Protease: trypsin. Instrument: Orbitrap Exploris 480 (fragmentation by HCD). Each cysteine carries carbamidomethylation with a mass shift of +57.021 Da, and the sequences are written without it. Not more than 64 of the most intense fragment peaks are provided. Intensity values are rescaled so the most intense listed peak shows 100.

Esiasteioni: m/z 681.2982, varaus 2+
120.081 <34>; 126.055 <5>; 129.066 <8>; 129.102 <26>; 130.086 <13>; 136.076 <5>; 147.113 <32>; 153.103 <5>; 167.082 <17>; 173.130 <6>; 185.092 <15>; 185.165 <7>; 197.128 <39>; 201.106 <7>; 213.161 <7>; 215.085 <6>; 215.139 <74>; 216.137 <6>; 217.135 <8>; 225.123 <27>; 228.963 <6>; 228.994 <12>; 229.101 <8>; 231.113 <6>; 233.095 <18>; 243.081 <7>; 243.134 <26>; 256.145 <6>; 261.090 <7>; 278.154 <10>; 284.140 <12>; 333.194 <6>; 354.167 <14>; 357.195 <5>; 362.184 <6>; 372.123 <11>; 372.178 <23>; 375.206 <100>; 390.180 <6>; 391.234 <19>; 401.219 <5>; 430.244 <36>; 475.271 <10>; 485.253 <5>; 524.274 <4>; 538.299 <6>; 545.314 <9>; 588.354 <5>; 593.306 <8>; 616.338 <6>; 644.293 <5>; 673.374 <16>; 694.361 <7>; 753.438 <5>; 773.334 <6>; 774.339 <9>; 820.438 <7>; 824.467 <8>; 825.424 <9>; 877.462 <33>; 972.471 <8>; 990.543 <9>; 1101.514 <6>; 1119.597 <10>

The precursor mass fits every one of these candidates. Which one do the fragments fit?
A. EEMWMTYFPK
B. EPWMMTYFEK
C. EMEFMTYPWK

C (EMEFMTYPWK). Per candidate, the matched b and y ions number 3 for A, 1 for B and 8 for C.

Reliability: confident, 99%
Identified fragments:
430.24 y(3)
120.08 immonium F
147.11 y(1)
129.10 y(1)-H2O
233.10 a(2)
130.09 y(1)-NH3
372.12 b(3)-H2O
593.31 y(4)
972.47 y(7)
261.09 b(2)
243.08 b(2)-H2O
694.36 y(5)
1101.51 y(8)
333.19 y(2)
136.08 immonium Y
Further peaks fit a co-eluting peptide: EIEIGFGAGIPMK [z=2] - b(2) 243.13, y(2) 278.15, b(3) 372.18, y(3) 375.21, y(5) 545.31, y(7) 673.37, y(8) 820.44, y(9) 877.46, y(10) 990.54, y(11) 1119.60